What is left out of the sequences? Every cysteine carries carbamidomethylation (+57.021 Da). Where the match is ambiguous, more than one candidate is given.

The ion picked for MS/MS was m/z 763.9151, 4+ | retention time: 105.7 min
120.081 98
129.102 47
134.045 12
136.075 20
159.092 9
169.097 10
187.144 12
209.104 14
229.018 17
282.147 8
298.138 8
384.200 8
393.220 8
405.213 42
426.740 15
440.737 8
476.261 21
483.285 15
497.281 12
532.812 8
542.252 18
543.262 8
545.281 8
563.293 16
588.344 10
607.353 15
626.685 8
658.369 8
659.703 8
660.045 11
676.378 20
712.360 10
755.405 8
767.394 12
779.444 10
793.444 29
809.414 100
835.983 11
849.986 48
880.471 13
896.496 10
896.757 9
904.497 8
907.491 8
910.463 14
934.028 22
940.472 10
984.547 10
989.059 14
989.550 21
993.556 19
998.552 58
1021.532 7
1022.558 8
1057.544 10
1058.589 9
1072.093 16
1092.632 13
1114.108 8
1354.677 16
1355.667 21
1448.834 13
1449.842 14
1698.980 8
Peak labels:
134.045 y1 +D
542.252 y5
712.360 y7 +AV
809.414 y8 +P
405.213 y8++
910.463 y9 +T
1057.544 y10 +F
1354.677 y13 +PAE
607.353 b5
767.394 b6 +C
384.200 b6++
880.471 b7 +L
440.737 b7++
993.556 b8 +L
497.281 b8++
1092.632 b9 +V
1448.834 b13
793.444 b14++ +H
1698.980 b15 +L
849.986 b15++
934.028 b17++ +PA
998.552 b18++ +E
1072.093 b19++ +F
1021.532 y20-H2O++
588.344 b10-H2O++
989.550 b18-H2O++
1114.108 b20-NH3++
169.097 internal PA
209.104 internal AH
298.138 internal PAE
476.261 internal PAVHA
563.293 internal PAVHAS
120.081 imm(F)
1449.842 b13 isotope
Sequence: KLLS[Formyl]HCLLVTLAAHLPAEFTPAVHASLD (confidence 60%); or [Formyl]-KLLSHCLLVTLAAHLPAEFTPAVHASLD (confidence 25%)
Positional isomers that this scan does not fully resolve.
Protein: Hemoglobin subunit alpha (HBA1, P69905); Location: 100-127; Taxon: Homo sapiens; Neutral mass: 3051.631 Da

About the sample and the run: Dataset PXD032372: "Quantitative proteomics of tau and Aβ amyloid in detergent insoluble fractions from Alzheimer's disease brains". This sample is of Homo sapiens origin. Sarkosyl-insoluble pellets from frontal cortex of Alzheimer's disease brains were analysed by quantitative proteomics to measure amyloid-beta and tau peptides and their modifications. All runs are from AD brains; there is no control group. Conditions of this sample: material: frontal cortex; clinical group: Alzheimer's disease. Proteins were proteolysed with Lys-N. Instrument used: Orbitrap Eclipse. Fragmentation used: HCD.